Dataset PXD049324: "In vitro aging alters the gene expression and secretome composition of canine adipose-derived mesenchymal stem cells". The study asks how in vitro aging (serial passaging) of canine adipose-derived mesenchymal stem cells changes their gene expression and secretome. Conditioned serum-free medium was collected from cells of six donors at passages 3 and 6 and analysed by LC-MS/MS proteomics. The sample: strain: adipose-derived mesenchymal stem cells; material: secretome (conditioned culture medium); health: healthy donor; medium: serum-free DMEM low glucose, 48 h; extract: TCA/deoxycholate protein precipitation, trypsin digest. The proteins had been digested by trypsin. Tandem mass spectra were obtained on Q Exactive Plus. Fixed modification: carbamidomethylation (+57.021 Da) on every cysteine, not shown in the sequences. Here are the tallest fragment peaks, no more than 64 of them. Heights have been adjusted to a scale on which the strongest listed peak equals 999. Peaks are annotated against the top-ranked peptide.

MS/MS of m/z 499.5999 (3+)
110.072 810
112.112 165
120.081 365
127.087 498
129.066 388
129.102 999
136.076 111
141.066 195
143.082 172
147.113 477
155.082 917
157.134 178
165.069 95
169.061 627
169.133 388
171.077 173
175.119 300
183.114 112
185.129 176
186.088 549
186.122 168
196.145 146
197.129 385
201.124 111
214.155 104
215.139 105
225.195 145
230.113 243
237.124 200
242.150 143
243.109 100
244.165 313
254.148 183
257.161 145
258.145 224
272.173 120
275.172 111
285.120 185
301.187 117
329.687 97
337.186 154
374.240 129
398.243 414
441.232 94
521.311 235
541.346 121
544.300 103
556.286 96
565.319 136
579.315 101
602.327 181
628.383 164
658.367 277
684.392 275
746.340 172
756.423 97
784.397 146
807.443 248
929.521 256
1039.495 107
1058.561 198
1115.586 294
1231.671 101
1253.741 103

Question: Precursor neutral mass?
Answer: 1495.778 Da, the result of (m/z minus 1.00728) times 3.

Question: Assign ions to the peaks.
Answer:
mz,ion
147.11,y1
275.17,y2
374.24,y3
521.31,y4
658.37,y5
329.69,y5^2
929.52,y8
1058.56,y9
579.32,y10^2
186.09,b2
243.11,b3
129.10,y1-H2O
257.16,y2-H2O
258.15,y2-NH3
169.06,b2-NH3
254.15,int. GPV
110.07,imm. H
120.08,imm. F

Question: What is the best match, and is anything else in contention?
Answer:
#1 GQGPVEGTIHFVQK, high

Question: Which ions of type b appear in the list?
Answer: b2 and b3.